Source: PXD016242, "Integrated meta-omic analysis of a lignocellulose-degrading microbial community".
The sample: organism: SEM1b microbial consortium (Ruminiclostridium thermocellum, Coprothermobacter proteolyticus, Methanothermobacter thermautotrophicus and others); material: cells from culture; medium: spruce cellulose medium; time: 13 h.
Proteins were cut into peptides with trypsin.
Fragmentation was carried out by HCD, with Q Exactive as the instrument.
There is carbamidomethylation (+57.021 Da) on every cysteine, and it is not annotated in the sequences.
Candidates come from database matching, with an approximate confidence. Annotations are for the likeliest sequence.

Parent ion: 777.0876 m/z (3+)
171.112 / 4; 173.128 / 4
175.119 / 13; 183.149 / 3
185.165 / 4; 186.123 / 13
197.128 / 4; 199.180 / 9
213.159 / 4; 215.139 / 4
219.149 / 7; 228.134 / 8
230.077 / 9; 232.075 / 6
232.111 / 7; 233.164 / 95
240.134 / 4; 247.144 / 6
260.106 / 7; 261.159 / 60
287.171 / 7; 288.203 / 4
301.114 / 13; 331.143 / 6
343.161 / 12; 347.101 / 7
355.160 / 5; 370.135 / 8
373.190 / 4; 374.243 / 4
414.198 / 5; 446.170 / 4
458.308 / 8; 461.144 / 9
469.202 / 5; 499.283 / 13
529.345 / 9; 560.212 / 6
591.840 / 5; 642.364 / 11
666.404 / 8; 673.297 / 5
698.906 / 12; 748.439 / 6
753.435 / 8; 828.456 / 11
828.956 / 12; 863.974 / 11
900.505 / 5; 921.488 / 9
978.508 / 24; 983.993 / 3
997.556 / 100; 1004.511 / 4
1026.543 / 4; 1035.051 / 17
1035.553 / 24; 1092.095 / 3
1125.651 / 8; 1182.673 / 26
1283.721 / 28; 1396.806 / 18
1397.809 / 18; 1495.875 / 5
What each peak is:
175.119 y1 +R
288.203 y2 +I
458.308 y4 +GI
529.345 y5 +A
666.404 y6 +H
753.435 y7 +S
900.505 y8 +F
997.556 y9 +P
499.283 y9^2
1125.651 y10 +K
1182.673 y11 +G
591.840 y11^2
1283.721 y12 +T
642.364 y12^2
1396.806 y13 +L
698.906 y13^2
1495.875 y14 +V
748.439 y14^2
828.456 y15^2 +C
863.974 y16^2 +A
921.488 y17^2 +D
978.508 y18^2 +N
1035.051 y19^2 +I
261.159 b2 +FL
374.243 b3 +I
1026.543 y19-17^2
233.164 a2
171.112 int. GI
185.165 int. VL-28
186.123 int. GK
197.128 int. LT-18
213.159 int. VL
215.139 int. LT
228.134 int. IN
230.077 int. ND
232.075 int. AC
232.111 int. CV-28
260.106 int. CV
287.171 int. TGK
301.114 int. NDA
331.143 int. ACV
343.161 int. IND
347.101 int. DAC
373.190 int. CVL
414.198 int. INDA
446.170 int. DACV
461.144 int. NDAC
828.956 y15^2 13C
1035.553 y19^2 13C
1397.809 y13 13C
Peptide call: FLINDACVLTGKPFSHAGIIR [firm]
Formula: C106H169N29O28S | Monoisotopic mass: 2328.2413 Da | Precursor error: -0.1 ppm | Explained intensity: 91% | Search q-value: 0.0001 | Protein: UBA/THIF-type NAD/FAD binding protein (Cthe_2539, A3DIG2) | Protein positions: 137-157 | Organism: Acetivibrio thermocellus | Neutral mass: 2328.241 Da